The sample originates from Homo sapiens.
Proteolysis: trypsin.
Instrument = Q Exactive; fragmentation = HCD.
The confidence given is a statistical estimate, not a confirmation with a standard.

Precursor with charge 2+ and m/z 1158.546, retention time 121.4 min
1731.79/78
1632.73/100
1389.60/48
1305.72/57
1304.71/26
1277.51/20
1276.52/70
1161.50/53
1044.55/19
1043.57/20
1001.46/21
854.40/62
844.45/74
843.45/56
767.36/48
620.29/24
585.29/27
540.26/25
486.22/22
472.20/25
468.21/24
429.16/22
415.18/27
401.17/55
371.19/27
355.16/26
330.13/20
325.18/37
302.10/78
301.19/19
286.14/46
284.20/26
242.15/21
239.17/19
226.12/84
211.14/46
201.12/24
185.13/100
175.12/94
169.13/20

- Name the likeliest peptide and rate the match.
  ALADDVVGSVLDC(cam)FSFQETDK - highly likely, 90%

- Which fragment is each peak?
  y5 (620.29), y6 (767.36), y7 (854.40), y8 (1001.46), y9 (1161.50), y10 (1276.52), y11 (1389.60), y14 (1632.73), y15 (1731.79), b2 (185.13), b4 (371.19), b5 (486.22), b6 (585.29), b5-H2O (468.21), internal-ADD (302.10), internal-DDV (330.13), internal-ADDV (401.17), internal-LADD (415.18)

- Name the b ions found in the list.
  b2, b4, b5 and b6.

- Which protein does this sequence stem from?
  Tubulin-specific chaperone D (TBCD, Q9BTW9), residues 394 to 414.

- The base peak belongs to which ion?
  The identity of the m/z 1632.73 peak is y14: the last 14 residues (GSVLDCFSFQETDK), charge 1+.

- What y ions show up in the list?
  y5, y6, y7, y8, y9, y10, y11, y14 and y15.